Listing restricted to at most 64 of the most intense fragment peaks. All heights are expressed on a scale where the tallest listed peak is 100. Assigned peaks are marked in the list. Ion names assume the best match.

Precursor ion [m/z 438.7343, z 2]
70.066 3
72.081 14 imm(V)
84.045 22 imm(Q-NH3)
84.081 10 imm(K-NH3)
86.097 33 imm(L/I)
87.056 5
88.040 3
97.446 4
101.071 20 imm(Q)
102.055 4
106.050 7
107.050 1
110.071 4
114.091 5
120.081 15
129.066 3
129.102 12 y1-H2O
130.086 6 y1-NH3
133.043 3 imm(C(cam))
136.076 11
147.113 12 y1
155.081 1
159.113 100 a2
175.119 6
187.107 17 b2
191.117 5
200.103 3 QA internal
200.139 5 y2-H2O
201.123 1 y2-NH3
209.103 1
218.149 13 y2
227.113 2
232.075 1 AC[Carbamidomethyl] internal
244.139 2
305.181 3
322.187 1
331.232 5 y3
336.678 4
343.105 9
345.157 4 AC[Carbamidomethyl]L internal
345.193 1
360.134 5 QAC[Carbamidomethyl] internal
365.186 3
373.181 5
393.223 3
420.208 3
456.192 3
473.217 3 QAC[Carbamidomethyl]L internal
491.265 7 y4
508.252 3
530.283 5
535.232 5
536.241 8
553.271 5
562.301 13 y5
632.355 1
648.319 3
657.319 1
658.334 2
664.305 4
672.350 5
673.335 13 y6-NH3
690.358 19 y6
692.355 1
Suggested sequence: SVQAC[Carbamidomethyl]LAK
Estimated confidence: 99%
Modifications: carbamidomethylation on C5
Chemical formula: C36H65N11O12S
Calculated monoisotopic mass: 875.4535 Da
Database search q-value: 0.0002
Source protein: DmX-like protein 2 (Dmxl2, Q8BPN8)
Position in protein: 917-924
Species: Mus musculus
Order not fixed by the main ion series: S1-V2

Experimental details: In terms of species, the sample is from Mus musculus. Conditions of this sample: material: whole brain lysate immunoprecipitate; treatment: anti-Gαo IP, GDP; dose: 100 µM nucleotide; extract: gel plug in-gel tryptic digest. The proteins underwent trypsin digestion. Fragmentation by HCD; spectra measured on Q Exactive Plus.